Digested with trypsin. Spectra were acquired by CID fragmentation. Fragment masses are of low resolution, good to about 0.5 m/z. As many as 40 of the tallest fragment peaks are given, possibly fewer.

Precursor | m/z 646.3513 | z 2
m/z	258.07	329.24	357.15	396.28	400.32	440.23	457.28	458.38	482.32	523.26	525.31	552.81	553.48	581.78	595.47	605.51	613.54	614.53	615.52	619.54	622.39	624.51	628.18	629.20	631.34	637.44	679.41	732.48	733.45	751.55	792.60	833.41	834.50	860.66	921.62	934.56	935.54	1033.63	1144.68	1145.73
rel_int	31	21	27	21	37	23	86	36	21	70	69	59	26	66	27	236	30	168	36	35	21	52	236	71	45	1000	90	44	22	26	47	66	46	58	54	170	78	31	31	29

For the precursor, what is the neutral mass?
Take the m/z, subtract 1.00728, multiply what remains by 2, and you get 1290.688 Da.

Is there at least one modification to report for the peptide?
Yes, this peptide has oxidation on M10.

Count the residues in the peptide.
The peptide is 11 residues long.

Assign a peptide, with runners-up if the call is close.
ELKELGVTQM[Oxidation]K (confidence 99%)

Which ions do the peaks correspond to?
[(482.32, "b4-H2O"), (523.26, "y4"), (595.47, "b5-H2O"), (605.51, "y5-NH3"), (613.54, "b5"), (622.39, "y5"), (637.44, "p-H2O²⁺"), (679.41, "y6"), (751.55, "b7-H2O"), (792.60, "y7"), (921.62, "y8"), (1144.68, "y10-H2O")]

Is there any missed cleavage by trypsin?
The enzyme failed to cut after K3, giving a count of 1.

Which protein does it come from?
Alkylhydroperoxidase AhpD family protein (NWMN_2371, A0A0H3KIR5), residues 56 to 66.

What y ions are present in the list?
y4, y5, y6, y7 and y8.